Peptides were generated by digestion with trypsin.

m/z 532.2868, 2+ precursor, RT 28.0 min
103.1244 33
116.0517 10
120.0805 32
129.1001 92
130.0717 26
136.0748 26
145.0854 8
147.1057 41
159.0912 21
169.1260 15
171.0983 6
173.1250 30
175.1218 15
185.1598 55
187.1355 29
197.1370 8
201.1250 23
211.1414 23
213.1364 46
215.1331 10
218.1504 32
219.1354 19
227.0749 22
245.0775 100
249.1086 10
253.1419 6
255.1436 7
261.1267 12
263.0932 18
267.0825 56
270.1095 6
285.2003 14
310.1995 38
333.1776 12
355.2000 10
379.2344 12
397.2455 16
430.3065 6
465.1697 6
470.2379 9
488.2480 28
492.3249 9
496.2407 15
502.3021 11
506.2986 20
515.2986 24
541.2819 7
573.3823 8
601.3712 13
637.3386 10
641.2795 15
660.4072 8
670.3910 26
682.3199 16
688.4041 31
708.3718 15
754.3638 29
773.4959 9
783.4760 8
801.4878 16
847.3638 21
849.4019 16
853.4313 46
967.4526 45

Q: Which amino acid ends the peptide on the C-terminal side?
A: Aspartate (D).

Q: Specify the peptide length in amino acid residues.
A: 9 amino acid residues.

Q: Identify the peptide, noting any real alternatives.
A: KYPIVSIED, 0.98

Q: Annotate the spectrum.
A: 136.0748: Y immonium; 245.0775: y2-H2O; 502.3021: b4; 601.3712: b5; 660.4072: a6; 670.3910: b6-H2O; 688.4041: b6; 773.4959: a7; 783.4760: b7-H2O; 801.4878: b7

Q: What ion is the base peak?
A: For m/z 245.0775, the assignment is y2-H2O: the last 2 residues (ED), charge 1+ after loss of water.

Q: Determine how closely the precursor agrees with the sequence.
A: The m/z should be 532.2871 in theory, so the error is -0.6 ppm.

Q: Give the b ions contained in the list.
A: b4, b5, b6 and b7.